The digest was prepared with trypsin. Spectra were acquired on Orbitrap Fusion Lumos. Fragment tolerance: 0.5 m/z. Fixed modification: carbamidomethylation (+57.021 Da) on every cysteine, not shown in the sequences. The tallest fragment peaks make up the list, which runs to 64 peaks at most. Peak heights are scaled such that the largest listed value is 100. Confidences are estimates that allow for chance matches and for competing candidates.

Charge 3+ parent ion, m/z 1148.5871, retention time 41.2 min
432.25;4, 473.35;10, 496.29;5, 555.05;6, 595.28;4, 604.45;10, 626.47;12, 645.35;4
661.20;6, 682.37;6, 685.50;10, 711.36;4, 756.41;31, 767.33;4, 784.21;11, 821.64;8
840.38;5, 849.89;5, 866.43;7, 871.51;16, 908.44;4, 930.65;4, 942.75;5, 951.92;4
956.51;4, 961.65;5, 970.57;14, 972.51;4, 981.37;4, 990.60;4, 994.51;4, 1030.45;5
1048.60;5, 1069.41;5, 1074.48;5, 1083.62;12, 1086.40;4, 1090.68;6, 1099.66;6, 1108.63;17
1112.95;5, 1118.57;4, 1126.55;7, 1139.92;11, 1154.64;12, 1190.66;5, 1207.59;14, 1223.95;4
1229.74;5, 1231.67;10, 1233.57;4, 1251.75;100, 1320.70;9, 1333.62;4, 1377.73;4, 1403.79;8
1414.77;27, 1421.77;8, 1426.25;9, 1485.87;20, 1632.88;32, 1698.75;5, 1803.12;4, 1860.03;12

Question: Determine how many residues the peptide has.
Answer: 33 amino acid residues.

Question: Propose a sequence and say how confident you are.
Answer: YGGAM[Oxidation]VGDVNQVLTYGGIFAYPALVDAPDGKLR
P(correct): 99%

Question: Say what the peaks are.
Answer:
y4+ 473.35
b5+ 496.29
b6+ 595.28
b12++ 604.45
y12++ 626.47
y6+ 685.50
y7+ 756.41
b8+ 767.33
b16++ 821.64
b17++ 849.89
b9+ 866.43
y8+ 871.51
y18++ 930.65
y9+ 970.57
y10+ 1083.62
b11+ 1108.63
y11+ 1154.64
b12+ 1207.59
y12+ 1251.75
b13+ 1320.70
b14-H2O+ 1403.79
y13+ 1414.77
b14+ 1421.77
y14+ 1485.87
y15+ 1632.88
b17+ 1698.75
y17+ 1803.12
y18+ 1860.03

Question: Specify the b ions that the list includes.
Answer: b5, b6, b8, b9, b11, b12, b13, b14, b16 and b17.

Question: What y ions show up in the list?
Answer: y4, y6, y7, y8, y9, y10, y11, y12, y13, y14, y15, y17 and y18.